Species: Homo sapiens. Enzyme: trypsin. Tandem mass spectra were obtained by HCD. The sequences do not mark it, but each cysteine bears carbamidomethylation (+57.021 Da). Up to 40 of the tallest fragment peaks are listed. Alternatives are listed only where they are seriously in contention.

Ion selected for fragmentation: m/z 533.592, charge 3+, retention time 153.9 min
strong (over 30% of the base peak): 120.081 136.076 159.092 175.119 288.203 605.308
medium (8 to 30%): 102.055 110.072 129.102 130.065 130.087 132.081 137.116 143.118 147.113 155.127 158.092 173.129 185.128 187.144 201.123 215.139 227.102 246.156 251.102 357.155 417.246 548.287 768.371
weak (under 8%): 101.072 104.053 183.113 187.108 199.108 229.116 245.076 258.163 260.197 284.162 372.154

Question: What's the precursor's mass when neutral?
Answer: It is 1597.754 Da, since (m/z − 1.00728) × 3 gives that value.

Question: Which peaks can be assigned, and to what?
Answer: 102.055 [imm E] | 104.053 [imm M] | 136.076 [imm Y] | 158.092 [y1-NH3] | 159.092 [imm W] | 175.119 [y1] | 187.144 [int TL-CO] | 215.139 [int TL] | 245.076 [int ED] | 288.203 [y2] | 357.155 [b3-H2O] | 417.246 [y3] | 548.287 [y4] | 605.308 [y5] | 768.371 [y6]

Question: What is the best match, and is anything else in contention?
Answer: WSTLVEDYGMELR
Match probability: 0.99

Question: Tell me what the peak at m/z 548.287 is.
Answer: Peak at m/z 548.287, assigned y4: the last 4 residues (MELR), charge 1+.

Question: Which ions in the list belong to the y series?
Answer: y1, y2, y3, y4, y5 and y6.

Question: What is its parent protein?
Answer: 26S proteasome non-ATPase regulatory subunit 12 (PSMD12, O00232), residues 317 to 329.

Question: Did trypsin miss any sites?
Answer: No missed sites.